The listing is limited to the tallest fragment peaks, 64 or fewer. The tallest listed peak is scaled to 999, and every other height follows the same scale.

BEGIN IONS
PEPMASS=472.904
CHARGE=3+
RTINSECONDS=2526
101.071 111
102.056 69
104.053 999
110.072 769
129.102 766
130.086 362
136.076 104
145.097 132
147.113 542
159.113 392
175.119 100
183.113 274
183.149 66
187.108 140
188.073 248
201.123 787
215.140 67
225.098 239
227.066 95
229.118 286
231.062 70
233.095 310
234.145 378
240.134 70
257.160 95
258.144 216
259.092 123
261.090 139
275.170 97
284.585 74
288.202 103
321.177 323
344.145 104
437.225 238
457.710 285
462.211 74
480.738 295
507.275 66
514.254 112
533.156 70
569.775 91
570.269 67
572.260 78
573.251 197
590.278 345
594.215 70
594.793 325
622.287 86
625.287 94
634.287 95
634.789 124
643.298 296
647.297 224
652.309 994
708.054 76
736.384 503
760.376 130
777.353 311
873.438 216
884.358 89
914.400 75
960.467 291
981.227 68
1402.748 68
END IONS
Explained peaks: y1 +K 147.113 | y2 +S 234.145 | y3 +S 321.177 | y5 +SV 507.275 | y7 +TQ 736.384 | y8 +H 873.438 | y8++ 437.225 | y9 +S 960.467 | y9++ 480.738 | y11++ +DI 594.793 | y12++ +N(deam) 652.309 | b2 +IN(deam) 229.118 | b3 +D 344.145 | y1-H2O 129.102 | y1-NH3 130.086 | y12-H2O++ 643.298 | a2 201.123 | internal SV-CO 159.113 | internal SV 187.108 | internal SH 225.098 | internal N(deam)D 231.062 | imm Q 101.071 | imm H 110.072
Top candidate: IN(deam)DISHTQSVSSK
Confidence: secure
Could also be: none in contention
Molecular formula: C58H97N17O24
Intensity explained: 58%
Protein match: Leptin (LEP, P41159)
Residues: 42-54
Precursor neutral mass: 1415.690 Da

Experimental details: The sample under study is from Homo sapiens. Sample details: material: peripheral blood mononuclear cell nuclear extract; treatment: none (nuclear proteome); extract: nuclear extract, FASP digest; method: label-free, UPS2 spike-in. The protein sample was treated with trypsin for digestion. Fragmentation method: HCD.